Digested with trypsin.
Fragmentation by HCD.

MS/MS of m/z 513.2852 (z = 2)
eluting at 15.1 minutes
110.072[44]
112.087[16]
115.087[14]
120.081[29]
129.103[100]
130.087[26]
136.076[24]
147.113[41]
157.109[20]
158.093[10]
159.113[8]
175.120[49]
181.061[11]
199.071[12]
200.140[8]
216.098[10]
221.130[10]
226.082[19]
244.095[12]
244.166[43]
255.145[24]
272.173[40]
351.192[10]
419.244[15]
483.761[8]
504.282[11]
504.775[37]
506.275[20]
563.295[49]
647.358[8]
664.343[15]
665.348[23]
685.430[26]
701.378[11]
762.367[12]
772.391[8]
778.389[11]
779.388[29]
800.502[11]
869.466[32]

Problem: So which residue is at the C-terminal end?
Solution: Arginine (R)

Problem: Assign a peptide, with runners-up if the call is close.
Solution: {"RPAPPQFGR": "98%"}

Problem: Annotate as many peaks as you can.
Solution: y1 at 175.120 | y6 at 701.378 | y6++ at 351.192 | y8 at 869.466 | b6 at 647.358 | y1-H2O at 157.109 | y1-NH3 at 158.093 | p-H2O++ at 504.282 | p-NH3++ at 504.775 | imm. R-NH3 at 112.087 | imm. F at 120.081

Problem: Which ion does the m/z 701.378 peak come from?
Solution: The identity of the m/z 701.378 peak is y6: the last 6 residues (PPQFGR), charge 1+.

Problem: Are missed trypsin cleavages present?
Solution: Zero missed sites.

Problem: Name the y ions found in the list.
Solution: y1, y6 and y8.

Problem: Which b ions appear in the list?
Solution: b6.